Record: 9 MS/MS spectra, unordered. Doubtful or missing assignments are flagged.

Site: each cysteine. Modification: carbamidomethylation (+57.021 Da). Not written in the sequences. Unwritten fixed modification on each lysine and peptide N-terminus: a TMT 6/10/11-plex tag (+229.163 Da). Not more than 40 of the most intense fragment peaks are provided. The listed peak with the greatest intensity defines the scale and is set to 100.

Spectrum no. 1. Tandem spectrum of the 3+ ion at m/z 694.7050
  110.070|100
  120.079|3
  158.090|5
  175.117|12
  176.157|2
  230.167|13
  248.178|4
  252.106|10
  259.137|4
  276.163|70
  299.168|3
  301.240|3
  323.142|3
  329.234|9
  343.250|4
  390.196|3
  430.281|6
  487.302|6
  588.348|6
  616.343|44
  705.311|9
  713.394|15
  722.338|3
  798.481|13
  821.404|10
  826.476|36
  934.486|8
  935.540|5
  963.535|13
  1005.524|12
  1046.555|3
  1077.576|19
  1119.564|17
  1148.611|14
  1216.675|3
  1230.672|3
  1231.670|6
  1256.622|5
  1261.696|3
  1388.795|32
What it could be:
  VTGEPLHNAIVW[Dioxidation]LDTR, good, 85%
  other, speculative, 15%
Modifications: dioxidation on W12
Calculated monoisotopic mass: 2081.1108 Da
Share of listed intensity explained: 88%
Bond coverage: 13 of 15
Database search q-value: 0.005
Neutral mass: 2081.093 Da
Assignments: y1 at 175.117; y2 at 276.163; y5 at 722.338; y6 at 821.404; y7 at 934.486; y8 at 1005.524; y9 at 1119.564; y10 at 1256.622; b1 at 329.234; b2 at 430.281; b3 at 487.302; b4 at 616.343; b5 at 713.394; b6 at 826.476; b7 at 963.535; b8 at 1077.576; b9 at 1148.611; b10 at 1261.696; y1-17 at 158.090; y2-17 at 259.137; y5-17 at 705.311; a1 at 301.240; a4 at 588.348; a6 at 798.481; a7 at 935.540; internal-HN at 252.106; internal-NAI at 299.168; internal-HNA at 323.142; Imm-H at 110.070; whole tag at 230.167

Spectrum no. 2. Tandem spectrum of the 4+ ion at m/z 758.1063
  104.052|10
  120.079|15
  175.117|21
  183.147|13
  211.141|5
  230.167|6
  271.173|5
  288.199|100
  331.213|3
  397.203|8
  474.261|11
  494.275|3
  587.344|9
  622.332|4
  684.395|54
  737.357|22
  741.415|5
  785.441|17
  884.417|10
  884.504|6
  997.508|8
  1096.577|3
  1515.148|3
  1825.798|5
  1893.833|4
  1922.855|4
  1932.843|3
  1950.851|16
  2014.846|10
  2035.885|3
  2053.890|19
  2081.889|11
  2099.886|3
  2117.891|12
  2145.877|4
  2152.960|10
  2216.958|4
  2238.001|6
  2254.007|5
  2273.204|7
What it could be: unknown
Neutral mass: 3028.396 Da

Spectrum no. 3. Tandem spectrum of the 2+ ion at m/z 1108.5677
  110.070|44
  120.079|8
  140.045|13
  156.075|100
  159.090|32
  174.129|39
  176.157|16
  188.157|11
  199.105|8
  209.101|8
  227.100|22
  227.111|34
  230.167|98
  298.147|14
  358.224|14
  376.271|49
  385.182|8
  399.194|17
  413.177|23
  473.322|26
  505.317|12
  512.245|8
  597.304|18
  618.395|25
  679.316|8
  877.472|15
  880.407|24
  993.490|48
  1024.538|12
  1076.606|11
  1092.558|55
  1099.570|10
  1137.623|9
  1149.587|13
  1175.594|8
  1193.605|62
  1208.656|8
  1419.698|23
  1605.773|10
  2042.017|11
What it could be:
  QFCGGTLVTPEWVITAAH, firm, 99%
Modifications: only the fixed ones
Calculated monoisotopic mass: 2215.1299 Da
Share of listed intensity explained: 68%
Bond coverage: 11 of 17
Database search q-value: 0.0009
Source protein: Peptidase S1 domain-containing protein (NEMVEDRAFT_v1g109239, A7S8Y5)
Neutral mass: 2215.121 Da
Assignments: y1 at 156.075; y2 at 227.111; y3 at 298.147; y4 at 399.194; b1 at 358.224; b6 at 880.407; b7 at 993.490; b8 at 1092.558; b9 at 1193.605; b11 at 1419.698; b12 at 1605.773; y2-18 at 209.101; b9-18 at 1175.594; internal-TP at 199.105; internal-PE at 227.100; internal-PEW at 413.177; internal-PEWV at 512.245; Imm-H at 110.070; Imm-F at 120.079; Imm-W at 159.090; whole tag at 230.167

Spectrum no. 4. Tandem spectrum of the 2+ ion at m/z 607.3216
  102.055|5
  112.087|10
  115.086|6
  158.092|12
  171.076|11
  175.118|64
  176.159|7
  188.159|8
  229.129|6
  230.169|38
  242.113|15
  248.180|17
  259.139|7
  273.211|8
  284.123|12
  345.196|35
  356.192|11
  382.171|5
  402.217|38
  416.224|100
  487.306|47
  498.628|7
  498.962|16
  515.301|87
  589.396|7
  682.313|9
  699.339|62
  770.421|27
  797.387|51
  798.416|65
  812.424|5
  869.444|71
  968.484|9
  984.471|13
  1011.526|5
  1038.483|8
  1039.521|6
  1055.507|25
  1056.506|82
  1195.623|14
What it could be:
  DGLPGEP[Oxidation]GAR, fair, 75%
  other, speculative, 25%
Neutral mass: 1212.629 Da
Assignments: y1 at 175.118; y4 at 416.224; y7 at 699.339; y8 at 812.424; y9 at 869.444; b1 at 345.196; b2 at 402.217; b3 at 515.301; b6 at 798.416; b8 at 968.484; b9 at 1039.521; y1-17 at 158.092; y2-17 at 229.129; y7-17 at 682.313; a3 at 487.306; a6 at 770.421; a9 at 1011.526; internal-P[Oxidation]G at 171.076; internal-P[Oxidation]GA at 242.113; internal-PGE at 284.123; Imm-E at 102.055; Imm-R-17 at 112.087; whole tag at 230.169

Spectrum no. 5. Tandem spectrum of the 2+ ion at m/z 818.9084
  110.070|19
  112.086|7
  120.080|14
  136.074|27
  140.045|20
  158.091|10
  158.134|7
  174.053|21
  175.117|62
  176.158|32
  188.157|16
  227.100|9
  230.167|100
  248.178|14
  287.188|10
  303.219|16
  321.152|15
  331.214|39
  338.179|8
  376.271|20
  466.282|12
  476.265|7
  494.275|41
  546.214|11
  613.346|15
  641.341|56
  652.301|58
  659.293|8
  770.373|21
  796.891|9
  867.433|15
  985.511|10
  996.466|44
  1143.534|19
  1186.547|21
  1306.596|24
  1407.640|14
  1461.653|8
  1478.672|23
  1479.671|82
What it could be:
  TYFPETW[Dioxidation]IYR, good, 90%
Modifications: dioxidation on W7
Calculated monoisotopic mass: 1635.8136 Da
Share of listed intensity explained: 68%
Bond coverage: 7 of 9
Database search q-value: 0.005
Source protein: Complement component C3 (NvC3-1, B9X080)
Neutral mass: 1635.802 Da
Assignments: y1 at 175.117; y2 at 338.179; y5 at 770.373; y7 at 996.466; y8 at 1143.534; y9 at 1306.596; b1 at 331.214; b2 at 494.275; b3 at 641.341; b5 at 867.433; b7 at 1186.547; y1-17 at 158.091; y2-17 at 321.152; y4-17 at 652.301; b2-18 at 476.265; a1 at 303.219; a2 at 466.282; a3 at 613.346; internal-PE at 227.100; internal-PETW[Dioxidation] at 546.214; internal-PETW[Dioxidation]I at 659.293; Imm-R-17 at 112.086; Imm-F at 120.080; Imm-Y at 136.074; whole tag at 230.167

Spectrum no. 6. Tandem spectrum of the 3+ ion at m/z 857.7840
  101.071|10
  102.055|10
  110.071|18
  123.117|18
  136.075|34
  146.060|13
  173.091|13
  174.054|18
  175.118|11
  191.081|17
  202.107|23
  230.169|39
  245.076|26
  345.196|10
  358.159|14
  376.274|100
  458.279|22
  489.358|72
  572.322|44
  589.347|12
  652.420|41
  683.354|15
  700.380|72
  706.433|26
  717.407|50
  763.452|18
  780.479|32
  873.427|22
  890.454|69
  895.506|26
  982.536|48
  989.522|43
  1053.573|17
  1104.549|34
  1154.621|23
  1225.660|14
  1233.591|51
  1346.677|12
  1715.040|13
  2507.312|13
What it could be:
  DINQW[Trp->Kynurenin]VDELATASDQYLK, good, 90%
Modifications: oxidation to kynurenine on W5
Calculated monoisotopic mass: 2570.3270 Da
Share of listed intensity explained: 80%
Bond coverage: 17 of 17
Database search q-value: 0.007
Neutral mass: 2570.330 Da
Assignments: y1 at 376.274; y2 at 489.358; y3 at 652.420; y4 at 780.479; y5 at 895.506; y6 at 982.536; y7 at 1053.573; y8 at 1154.621; y9 at 1225.660; b1 at 345.196; b2 at 458.279; b3 at 572.322; b4 at 700.380; b5 at 890.454; b6 at 989.522; b7 at 1104.549; b8 at 1233.591; b9 at 1346.677; y4-17 at 763.452; b4-17 at 683.354; b5-17 at 873.427; internal-AT at 173.091; internal-DE at 245.076; internal-DEL at 358.159; Imm-Q at 101.071; Imm-E at 102.055; Imm-Y at 136.075; whole tag at 230.169

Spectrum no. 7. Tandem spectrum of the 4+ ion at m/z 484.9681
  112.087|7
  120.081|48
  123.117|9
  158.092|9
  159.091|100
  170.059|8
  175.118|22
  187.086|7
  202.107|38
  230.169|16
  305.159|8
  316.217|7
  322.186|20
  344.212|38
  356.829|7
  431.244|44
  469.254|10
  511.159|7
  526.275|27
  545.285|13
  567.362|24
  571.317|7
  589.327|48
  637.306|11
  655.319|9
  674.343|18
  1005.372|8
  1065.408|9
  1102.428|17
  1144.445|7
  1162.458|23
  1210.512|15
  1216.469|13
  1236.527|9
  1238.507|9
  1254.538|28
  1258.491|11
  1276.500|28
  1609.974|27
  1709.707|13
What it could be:
  NSWGTPWGEEGFFR with a calcium ion in place of two protons (+37.947 Da); the site is not settled, good, 90%
Source protein: cathepsin X (NEMVEDRAFT_v1g117697, A7SGN5)
Neutral mass: 1935.843 Da
Assignments: y1 at 175.118; y2 at 322.186; y3 at 469.254; y4 at 526.275; y5 at 655.319; y8 at 1065.408; y9 at 1162.458; b1 at 344.212; b2 at 431.244; b4 at 674.343; y1-17 at 158.092; y2-17 at 305.159; y5-18 at 637.306; y9-18 at 1144.445; a1 at 316.217; a3 at 589.327; Imm-R-17 at 112.087; Imm-F at 120.081; Imm-W at 159.091; whole tag at 230.169

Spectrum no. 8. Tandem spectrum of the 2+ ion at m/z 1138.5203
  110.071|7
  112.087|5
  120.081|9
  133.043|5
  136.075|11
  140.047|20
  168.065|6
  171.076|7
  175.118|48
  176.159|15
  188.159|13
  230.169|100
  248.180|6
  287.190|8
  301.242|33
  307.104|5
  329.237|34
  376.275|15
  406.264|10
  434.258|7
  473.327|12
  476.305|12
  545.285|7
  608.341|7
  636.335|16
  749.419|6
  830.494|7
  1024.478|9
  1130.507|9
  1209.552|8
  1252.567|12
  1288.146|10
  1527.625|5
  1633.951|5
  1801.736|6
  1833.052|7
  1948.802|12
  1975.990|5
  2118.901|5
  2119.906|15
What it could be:
  VFCICDNAYQNMLQDR, fair, 80%
  other, speculative, 20%
Neutral mass: 2275.026 Da
Assignments: y1 at 175.118; y10 at 1252.567; y12 at 1527.625; b1 at 329.237; b2 at 476.305; b3 at 636.335; b4 at 749.419; b6 at 1024.478; b8 at 1209.552; a1 at 301.242; a3 at 608.341; Imm-R-17 at 112.087; Imm-F at 120.081; Imm-C(cam) at 133.043; Imm-Y at 136.075; whole tag at 230.169

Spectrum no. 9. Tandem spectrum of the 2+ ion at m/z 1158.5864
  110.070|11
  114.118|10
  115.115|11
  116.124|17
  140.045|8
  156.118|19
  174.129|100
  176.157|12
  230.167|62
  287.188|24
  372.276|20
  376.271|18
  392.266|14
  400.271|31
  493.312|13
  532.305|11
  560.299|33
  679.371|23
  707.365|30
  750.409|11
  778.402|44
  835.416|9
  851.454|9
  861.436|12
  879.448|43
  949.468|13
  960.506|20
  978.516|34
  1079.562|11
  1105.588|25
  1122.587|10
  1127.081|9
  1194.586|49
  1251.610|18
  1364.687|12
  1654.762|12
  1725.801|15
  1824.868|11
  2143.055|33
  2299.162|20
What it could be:
  GLCFATVTDGLCEADTK, fair, 75%
  other, speculative, 25%
Neutral mass: 2315.158 Da
Assignments: y1 at 376.271; b1 at 287.188; b2 at 400.271; b3 at 560.299; b4 at 707.365; b5 at 778.402; b6 at 879.448; b7 at 978.516; b8 at 1079.562; b9 at 1194.586; b10 at 1251.610; b11 at 1364.687; b6-18 at 861.436; b7-18 at 960.506; a2 at 372.276; a3 at 532.305; a4 at 679.371; a5 at 750.409; a6 at 851.454; whole tag at 230.167

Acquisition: Species: Nematostella vectensis. The protein sample was treated with trypsin for digestion. The spectra were recorded on Q Exactive.